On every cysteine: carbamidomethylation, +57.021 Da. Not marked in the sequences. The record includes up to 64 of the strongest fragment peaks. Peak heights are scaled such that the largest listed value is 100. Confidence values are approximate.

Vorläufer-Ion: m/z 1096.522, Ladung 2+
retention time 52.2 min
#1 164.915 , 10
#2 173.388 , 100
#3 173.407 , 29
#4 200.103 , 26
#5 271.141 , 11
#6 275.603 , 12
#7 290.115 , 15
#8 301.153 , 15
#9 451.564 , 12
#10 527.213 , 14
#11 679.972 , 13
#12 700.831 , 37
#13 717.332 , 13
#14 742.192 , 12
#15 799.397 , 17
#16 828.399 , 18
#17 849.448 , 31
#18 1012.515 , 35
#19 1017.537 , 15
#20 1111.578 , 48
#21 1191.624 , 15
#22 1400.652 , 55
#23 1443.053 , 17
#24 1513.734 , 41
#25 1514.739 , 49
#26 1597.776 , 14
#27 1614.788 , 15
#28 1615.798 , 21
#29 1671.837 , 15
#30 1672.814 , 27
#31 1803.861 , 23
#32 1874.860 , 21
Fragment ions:
  849.448 b7
  1012.515 b8 +Y
  1111.578 b9 +V
  1400.652 b11 +CE
  700.831 b11^2
  1513.734 b12 +I
  1614.788 b13 +T
  301.153 y3-H2O
  1597.776 b13-NH3
  200.103 AQ internal
  271.141 AQA internal
  290.115 TGM internal
  1514.739 b12+i
  1615.798 b13+i
Call: LLNELEHYVCEITGMAQAT
Probability: 90%
Modified residues: only the fixed ones
Elemental formula: C94H150N24O32S2
Theoretical neutral mass: 2191.0289 Da
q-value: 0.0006

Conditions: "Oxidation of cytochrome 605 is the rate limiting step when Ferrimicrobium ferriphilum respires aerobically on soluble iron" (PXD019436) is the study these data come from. The analysed material came from Ferrimicrobium acidiphilum DSM 19497. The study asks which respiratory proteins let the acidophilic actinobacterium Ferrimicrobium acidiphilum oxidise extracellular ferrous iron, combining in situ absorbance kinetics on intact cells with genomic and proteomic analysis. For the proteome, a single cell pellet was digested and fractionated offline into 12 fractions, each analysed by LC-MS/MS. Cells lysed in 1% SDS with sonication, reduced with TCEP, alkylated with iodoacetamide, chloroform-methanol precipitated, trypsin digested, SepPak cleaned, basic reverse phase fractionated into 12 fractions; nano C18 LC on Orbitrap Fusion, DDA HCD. Proteolysis was carried out with trypsin. These are HCD spectra acquired on Orbitrap Fusion.